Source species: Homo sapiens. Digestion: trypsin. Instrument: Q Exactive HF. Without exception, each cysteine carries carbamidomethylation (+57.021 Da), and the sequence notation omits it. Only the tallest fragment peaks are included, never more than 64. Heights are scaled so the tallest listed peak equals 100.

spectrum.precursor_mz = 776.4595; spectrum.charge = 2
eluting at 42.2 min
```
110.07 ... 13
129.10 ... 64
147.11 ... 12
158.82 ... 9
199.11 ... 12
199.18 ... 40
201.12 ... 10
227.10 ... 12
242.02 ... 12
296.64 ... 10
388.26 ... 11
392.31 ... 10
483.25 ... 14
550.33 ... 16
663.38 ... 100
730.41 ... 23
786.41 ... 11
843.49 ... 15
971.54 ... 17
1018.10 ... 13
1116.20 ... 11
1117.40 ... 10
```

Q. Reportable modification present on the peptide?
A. No, there is none to report.

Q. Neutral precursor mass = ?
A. M = (m/z − 1.00728) × 2 = 1550.904 Da.

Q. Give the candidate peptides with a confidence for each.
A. LIPEKQILNDQLK, 99%

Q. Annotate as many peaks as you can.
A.
* 147.11 = y1
* 388.26 = y3
* 730.41 = y6
* 843.49 = y7
* 550.33 = y9^2+
* 663.38 = y11^2+
* 129.10 = y1-H2O
* 199.18 = a2
* 199.11 = internal PE-CO
* 227.10 = internal PE
* 483.25 = internal PEKQ